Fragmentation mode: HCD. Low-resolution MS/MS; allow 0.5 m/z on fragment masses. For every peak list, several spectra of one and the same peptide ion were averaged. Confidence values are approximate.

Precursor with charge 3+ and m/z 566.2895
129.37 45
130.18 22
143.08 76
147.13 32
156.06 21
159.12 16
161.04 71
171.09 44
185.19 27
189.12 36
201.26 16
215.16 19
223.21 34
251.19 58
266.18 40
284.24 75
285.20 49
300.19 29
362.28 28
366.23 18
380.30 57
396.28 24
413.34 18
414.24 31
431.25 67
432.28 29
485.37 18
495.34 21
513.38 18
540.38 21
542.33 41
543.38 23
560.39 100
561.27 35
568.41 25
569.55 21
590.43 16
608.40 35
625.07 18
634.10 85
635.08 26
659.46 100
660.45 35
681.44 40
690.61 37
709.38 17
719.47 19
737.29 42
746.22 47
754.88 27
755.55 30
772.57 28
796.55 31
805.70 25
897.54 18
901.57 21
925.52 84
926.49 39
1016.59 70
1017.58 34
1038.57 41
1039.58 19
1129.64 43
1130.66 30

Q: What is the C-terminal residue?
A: Lysine, K.

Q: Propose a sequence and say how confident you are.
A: STELHIDELVEFHK
Probability correct: 99%

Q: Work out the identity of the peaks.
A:
y1: 147.13
b2: 189.12
y2-H2O: 266.18
y2: 284.24
b3-H2O: 300.19
y3-H2O or b4-H2O: 413.34
b4 or y3: 431.25
a5: 540.38
y4: 560.39
y4 iso1: 561.27
b5: 568.41
b11-H2O++ or y10-H2O++: 625.07
y10++ or b11++: 634.10
y5: 659.46
y5 iso1: 660.45
b6: 681.44
y11++: 690.61
y12++: 754.88
y6: 772.57
b7 or y13-H2O++: 796.55
y13++: 805.70
y7: 901.57
b8: 925.52
b8 iso1: 926.49
y8: 1016.59
y8 iso1: 1017.58
b9: 1038.57
b9 iso1: 1039.58
y9: 1129.64
y9 iso1: 1130.66